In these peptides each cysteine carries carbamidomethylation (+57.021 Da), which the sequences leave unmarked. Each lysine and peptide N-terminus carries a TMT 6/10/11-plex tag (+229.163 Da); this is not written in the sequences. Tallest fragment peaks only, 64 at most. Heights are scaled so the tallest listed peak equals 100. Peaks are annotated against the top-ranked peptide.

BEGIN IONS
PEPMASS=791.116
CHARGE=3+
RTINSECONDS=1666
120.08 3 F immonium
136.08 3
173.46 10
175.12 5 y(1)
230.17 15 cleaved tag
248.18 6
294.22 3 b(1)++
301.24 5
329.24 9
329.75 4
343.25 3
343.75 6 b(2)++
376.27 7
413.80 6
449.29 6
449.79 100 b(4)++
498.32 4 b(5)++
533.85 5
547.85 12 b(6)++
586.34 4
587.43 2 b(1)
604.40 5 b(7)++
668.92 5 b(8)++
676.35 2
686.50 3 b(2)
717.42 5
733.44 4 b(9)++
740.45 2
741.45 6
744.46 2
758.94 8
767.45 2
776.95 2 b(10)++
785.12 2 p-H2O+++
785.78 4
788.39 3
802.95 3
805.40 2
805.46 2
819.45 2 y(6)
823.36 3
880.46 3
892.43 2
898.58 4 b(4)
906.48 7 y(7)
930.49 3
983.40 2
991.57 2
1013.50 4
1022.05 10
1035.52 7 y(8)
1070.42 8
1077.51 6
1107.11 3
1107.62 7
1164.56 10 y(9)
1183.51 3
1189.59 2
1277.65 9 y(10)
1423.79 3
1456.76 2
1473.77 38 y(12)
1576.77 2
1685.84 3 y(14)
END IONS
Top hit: KVPDPVLEESFQQLQR
Probability correct: 0.99
PTMs: only the fixed ones
Formula: C101[13C]8H177N25[15N]2O31
Theoretical neutral mass: 2370.3313 Da
Bond coverage: 10 of 15
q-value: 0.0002
Species: Homo sapiens
Measured neutral mass: 2370.326 Da
Looks chimeric with: MTVDESGQLISCSMDDTVR, charge 3, m/z 791.70; its peaks: b(4) = 676.35, b(5) = 805.40, y(7) = 823.36, b(6) = 892.43, y(8) = 983.40, y(9) = 1070.42, b(8) = 1077.51, y(10) = 1183.51

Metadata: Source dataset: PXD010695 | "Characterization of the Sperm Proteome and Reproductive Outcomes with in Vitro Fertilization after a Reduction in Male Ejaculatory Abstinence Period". Organism(s): Homo sapiens. Sperm proteins digested with trypsin; label-free LC-MS/MS proteomics and analysis of lysine modifications (trimethyl, butyryl, propionyl, malonyl). Experimental condition: material: sperm from semen; clinical group: normal. The protein sample was treated with trypsin for digestion. The instrument in this experiment was Orbitrap Fusion; ions were fragmented by HCD.